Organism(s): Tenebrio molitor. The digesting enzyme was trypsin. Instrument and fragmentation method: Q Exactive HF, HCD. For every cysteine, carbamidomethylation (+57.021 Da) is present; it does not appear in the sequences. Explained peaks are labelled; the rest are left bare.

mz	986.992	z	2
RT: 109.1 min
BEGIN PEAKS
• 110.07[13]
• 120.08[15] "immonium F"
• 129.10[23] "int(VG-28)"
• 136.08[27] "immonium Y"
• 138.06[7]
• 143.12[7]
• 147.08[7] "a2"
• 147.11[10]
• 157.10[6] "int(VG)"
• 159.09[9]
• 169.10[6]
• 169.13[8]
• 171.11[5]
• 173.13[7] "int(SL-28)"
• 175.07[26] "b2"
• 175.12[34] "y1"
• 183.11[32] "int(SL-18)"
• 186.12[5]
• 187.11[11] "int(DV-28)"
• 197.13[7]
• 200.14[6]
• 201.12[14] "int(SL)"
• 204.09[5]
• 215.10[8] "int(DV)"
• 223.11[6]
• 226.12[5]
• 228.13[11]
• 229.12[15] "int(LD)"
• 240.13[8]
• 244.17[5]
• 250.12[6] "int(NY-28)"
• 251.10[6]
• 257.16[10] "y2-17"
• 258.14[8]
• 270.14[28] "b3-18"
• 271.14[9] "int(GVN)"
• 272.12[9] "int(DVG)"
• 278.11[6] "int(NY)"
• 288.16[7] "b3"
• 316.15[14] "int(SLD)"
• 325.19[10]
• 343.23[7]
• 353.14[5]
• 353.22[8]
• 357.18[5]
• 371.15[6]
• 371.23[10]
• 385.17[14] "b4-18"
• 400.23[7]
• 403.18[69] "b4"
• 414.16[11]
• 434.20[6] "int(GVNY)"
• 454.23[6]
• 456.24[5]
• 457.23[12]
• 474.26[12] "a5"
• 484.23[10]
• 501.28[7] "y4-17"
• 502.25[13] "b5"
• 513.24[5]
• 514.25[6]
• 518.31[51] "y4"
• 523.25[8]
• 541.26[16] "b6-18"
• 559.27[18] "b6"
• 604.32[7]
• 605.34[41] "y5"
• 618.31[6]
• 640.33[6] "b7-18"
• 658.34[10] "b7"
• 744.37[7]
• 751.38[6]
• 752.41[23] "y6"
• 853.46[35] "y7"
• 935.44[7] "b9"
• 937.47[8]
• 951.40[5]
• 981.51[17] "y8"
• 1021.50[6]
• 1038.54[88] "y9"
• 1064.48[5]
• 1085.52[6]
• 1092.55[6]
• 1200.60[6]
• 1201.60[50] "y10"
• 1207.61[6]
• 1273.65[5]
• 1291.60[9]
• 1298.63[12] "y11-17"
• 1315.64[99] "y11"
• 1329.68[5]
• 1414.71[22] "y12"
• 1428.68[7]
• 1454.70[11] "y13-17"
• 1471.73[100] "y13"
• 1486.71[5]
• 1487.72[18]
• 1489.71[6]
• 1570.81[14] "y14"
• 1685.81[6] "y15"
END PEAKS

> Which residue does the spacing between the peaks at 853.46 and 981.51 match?
The match is glutamine (Q): gap 128.05, residue mass 128.06.

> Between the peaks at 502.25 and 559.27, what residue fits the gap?
For a gap of 57.02, the match is glycine (G), with residue mass 57.02.

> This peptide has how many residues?
The peptide is 18 residues long.

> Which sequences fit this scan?
SSLDVGVNYGQTFSPFVR [0.99]

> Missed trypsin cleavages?
It has none.

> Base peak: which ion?
For m/z 1471.73, the assignment is y13: the last 13 residues (GVNYGQTFSPFVR), charge 1+.

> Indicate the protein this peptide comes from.
Attacin C-terminal domain-containing protein (GEV33_001461, A0A8J6HPI5), residues 124 to 141; it is shared, with other genes numbering 1.

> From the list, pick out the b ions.
b2, b3, b4, b5, b6, b7 and b9.